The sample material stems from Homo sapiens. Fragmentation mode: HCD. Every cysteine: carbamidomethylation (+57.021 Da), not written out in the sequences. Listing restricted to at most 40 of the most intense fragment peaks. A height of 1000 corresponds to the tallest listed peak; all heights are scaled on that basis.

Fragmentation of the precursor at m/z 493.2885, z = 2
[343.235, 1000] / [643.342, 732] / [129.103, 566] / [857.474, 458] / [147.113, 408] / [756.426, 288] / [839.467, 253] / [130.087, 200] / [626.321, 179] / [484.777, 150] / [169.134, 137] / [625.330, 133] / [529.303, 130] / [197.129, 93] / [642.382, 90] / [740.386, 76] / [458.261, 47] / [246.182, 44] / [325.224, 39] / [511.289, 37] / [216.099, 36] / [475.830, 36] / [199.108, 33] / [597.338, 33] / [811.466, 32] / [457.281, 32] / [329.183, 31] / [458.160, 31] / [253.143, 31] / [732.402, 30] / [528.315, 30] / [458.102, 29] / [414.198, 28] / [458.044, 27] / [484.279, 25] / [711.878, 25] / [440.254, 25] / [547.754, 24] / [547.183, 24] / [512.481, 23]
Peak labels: y1 at 147.113, y2 at 246.182, y3 at 343.235, y4 at 458.261, y5 at 529.303, y6 at 642.382, y7 at 756.426, y8 at 857.474, b4 at 457.281, b5 at 528.315, b6 at 643.342, b8 at 839.467, y1-18 at 129.103, y1-17 at 130.087, y3-18 at 325.224, b4-17 at 440.254, b5-17 at 511.289, b6-18 at 625.330, b6-17 at 626.321, a8 at 811.466, precursor-18^2 at 484.279, precursor-17^2 at 484.777, int(PV-28) at 169.134, int(PV) at 197.129, int(TN) at 216.099, int(TNL) at 329.183, int(NLAD) at 414.198
Proposed peptides:
1) KTNLADPVK (very strong, 99%)
Formula: C43H76N12O14
Monoisotopic mass: 984.5604 Da
Precursor mass error: +2.1 ppm
Intensity explained: 93%
Backbone bonds with an ion: 8 of 8
Protein match: Dehydrogenase/reductase SDR family member 9 (DHRS9, Q9BPW9)
Organism: Homo sapiens
Observed mass: 984.562 Da
Residues the ladder does not order: none